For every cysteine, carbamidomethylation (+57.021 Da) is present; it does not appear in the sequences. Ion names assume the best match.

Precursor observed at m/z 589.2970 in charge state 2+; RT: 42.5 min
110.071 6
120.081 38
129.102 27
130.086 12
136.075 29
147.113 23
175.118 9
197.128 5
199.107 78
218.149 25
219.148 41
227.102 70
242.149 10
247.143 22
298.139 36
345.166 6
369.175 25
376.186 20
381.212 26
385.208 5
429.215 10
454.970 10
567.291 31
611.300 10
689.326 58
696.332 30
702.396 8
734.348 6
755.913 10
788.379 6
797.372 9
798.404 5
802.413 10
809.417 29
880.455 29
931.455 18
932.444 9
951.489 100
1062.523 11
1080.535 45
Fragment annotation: 147.113 (y1 +K) | 218.149 (y2 +A) | 381.212 (y3 +Y) | 567.291 (y4 +W) | 696.332 (y5 +E) | 809.417 (y6 +I) | 880.455 (y7 +A) | 951.489 (y8 +A) | 1080.535 (y9 +E) | 227.102 (b2 +PE) | 298.139 (b3 +A) | 369.175 (b4 +A) | 611.300 (b6 +IE) | 129.102 (y1-H2O) | 130.086 (y1-NH3) | 1062.523 (y9-H2O) | 199.107 (a2) | 385.208 (internal-EAAI) | 429.215 (internal-IEW) | 136.075 (imm(Y))
Candidate: PEAAIEWYAK
Chance of being right: 0.99
Chemical formula: C56H80N12O16
Precursor mass error: -1.8 ppm
Cleavages seen: 9 of 9
Source protein: Protein sel-1 homolog 3 (SEL1L3, Q68CR1)
Location: 710-719
Species: Homo sapiens

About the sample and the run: The biological source of the sample is Homo sapiens. Precursor fragmentation: HCD.